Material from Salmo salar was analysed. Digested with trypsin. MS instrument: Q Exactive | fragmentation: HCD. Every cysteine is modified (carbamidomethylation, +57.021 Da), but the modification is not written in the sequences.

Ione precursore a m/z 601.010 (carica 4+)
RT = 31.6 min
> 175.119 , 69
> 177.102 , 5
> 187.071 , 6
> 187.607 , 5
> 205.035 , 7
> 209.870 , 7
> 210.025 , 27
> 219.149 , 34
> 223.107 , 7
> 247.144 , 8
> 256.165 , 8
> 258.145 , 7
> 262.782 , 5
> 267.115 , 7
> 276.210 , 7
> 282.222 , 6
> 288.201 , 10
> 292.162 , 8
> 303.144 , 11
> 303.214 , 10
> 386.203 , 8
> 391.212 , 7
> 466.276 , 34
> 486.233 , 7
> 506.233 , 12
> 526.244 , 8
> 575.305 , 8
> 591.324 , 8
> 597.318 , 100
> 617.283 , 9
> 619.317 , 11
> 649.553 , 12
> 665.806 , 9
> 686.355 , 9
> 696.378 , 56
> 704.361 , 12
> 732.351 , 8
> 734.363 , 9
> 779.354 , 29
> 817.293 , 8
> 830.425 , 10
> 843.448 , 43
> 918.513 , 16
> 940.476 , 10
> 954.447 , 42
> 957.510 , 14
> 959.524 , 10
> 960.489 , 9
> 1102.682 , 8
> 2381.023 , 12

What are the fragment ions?
mz,ion
175.12,y1 +R
303.21,y2 +K
466.28,y3 +Y
597.32,y4 +M
696.38,y5 +V
843.45,y6 +F
957.51,y7 +N
187.07,b2 +DA
506.23,b4 +YR
619.32,b5 +L
779.35,b6 +C
940.48,y7-NH3
591.32,a5
219.15,internal FV-CO
247.14,internal FV

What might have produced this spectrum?
DAYRLCM(ox)QDDCNFVMYKR
Probability correct: 99%
Close rivals: none found

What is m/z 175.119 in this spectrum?
At m/z 175.119 the ion is y1, which denotes the last residue (R), charge 1+.

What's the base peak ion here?
m/z 597.318, ion y4, the last 4 residues (MYKR), charge 1+.

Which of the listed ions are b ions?
b2, b4, b5 and b6.